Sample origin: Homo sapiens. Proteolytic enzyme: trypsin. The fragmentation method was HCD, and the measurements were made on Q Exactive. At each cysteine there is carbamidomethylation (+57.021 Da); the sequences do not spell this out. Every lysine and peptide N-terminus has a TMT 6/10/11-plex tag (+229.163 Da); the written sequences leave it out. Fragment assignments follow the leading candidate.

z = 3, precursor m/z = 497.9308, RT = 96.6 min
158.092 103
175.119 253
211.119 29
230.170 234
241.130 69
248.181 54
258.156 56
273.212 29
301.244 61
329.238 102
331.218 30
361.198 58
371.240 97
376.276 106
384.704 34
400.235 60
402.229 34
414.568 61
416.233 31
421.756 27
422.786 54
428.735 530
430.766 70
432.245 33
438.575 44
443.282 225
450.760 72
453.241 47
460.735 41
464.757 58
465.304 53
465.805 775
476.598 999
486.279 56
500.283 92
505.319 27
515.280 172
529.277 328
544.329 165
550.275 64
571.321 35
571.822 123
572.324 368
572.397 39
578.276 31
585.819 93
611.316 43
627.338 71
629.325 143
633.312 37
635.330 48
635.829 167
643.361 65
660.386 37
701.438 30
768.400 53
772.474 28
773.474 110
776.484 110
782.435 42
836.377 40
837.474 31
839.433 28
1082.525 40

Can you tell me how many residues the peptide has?
10 amino acid residues.

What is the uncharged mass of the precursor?
Taking the proton mass 1.00728 off the m/z and then multiplying by 3 gives 1490.771 Da.

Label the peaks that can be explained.
- 158.092: y(1)-NH3
- 175.119: y(1)
- 230.170: tag ion
- 258.156: y(2)-CH4SO
- 301.244: a(1)
- 329.238: b(1)
- 371.240: y(3)-CH4SO
- 400.235: b(5)(2+)
- 428.735: y(7)-CH4SO(2+)
- 443.282: b(2)
- 460.735: y(7)(2+)
- 464.757: b(6)(2+)
- 476.598: p-CH4SO(3+)
- 500.283: y(4)-CH4SO
- 529.277: b(7)(2+)
- 544.329: a(3)
- 572.324: b(3)
- 585.819: b(8)(2+)
- 629.325: y(5)-CH4SO
- 643.361: b(4)
- 782.435: b(5)-NH3

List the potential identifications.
{"VNEAREELM(ox)R": "99%"}

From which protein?
ADP-ribosylation factor 1 (ARF1, P84077), residues 100 to 109; the same sequence is also encoded elsewhere (other genes: 1).

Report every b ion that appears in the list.
b1, b2, b3, b4, b5, b6, b7 and b8.